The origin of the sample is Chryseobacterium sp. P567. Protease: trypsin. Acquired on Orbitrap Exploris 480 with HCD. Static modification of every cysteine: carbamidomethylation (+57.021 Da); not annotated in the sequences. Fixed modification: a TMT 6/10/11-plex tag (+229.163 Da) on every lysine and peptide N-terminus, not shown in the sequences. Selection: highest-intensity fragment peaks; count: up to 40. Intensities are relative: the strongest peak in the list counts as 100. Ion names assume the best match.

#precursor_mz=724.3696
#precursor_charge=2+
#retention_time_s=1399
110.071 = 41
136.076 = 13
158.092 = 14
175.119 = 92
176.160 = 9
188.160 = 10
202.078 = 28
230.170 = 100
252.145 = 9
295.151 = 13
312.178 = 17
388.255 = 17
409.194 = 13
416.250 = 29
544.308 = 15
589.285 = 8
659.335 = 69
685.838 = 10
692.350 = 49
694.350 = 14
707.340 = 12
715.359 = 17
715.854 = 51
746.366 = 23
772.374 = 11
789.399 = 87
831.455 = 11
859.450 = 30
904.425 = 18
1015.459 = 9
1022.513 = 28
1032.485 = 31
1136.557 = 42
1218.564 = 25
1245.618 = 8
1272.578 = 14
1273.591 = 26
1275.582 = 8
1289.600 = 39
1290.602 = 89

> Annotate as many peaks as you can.
  110.071 H immonium
  136.076 Y immonium
  158.092 y1-NH3+
  175.119 y1+
  230.170 intact tag
  312.178 y2+
  388.255 a1+
  409.194 y3-NH3+
  416.250 b1+
  544.308 b2+
  589.285 y4+
  659.335 b3+
  715.359 p-H2O++
  715.854 p-NH3++
  746.366 b4+
  772.374 y6-NH3+
  789.399 y6+
  831.455 a5+
  859.450 b5+
  904.425 y7+
  1015.459 y8-NH3+
  1022.513 b6+
  1032.485 y8+
  1136.557 b7+

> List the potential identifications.
WQDSLYNHR (confident)

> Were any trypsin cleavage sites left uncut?
None were missed.

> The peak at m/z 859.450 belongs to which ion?
Peak at m/z 859.450, assigned b5+: the first 5 residues (WQDSL), charge 1+.

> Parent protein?
Phenylacetic acid degradation bifunctional protein PaaZ (paaZ, A0AAD0YY87, Chryseobacterium indologenes), residues 741 to 749 (shared; other genes: 2).

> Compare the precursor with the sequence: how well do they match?
The theoretical value, m/z 724.3676, yields a relative error of +2.7 ppm.